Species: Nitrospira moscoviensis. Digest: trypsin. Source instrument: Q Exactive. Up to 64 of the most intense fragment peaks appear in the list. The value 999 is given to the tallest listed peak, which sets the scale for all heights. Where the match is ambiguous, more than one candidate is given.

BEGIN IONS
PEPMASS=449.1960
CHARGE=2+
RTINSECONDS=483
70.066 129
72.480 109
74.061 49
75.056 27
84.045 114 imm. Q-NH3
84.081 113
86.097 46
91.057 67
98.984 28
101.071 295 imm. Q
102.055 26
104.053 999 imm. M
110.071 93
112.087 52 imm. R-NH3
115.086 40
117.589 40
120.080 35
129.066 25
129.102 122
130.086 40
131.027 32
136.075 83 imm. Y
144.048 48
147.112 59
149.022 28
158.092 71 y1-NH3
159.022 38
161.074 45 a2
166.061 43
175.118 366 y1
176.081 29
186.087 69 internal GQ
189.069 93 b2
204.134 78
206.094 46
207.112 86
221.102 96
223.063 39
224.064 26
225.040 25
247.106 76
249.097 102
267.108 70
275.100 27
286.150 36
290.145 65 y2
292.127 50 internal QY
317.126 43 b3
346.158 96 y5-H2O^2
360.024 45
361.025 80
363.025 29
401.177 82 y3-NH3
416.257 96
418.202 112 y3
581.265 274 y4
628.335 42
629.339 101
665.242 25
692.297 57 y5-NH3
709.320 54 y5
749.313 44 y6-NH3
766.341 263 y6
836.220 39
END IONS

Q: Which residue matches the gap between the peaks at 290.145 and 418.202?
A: A gap of 128.057 fits glutamine (Q), residue mass 128.059.

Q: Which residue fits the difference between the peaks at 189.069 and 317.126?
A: A gap of 128.057 fits glutamine (Q), residue mass 128.059.

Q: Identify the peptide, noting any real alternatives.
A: MGQYQDR
Chance of being right: 99%
Not ruled out: none close

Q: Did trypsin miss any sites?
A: None were missed.

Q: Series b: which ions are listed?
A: b2 and b3.

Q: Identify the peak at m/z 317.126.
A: m/z 317.126 is b3: the first 3 residues (MGQ), charge 1+.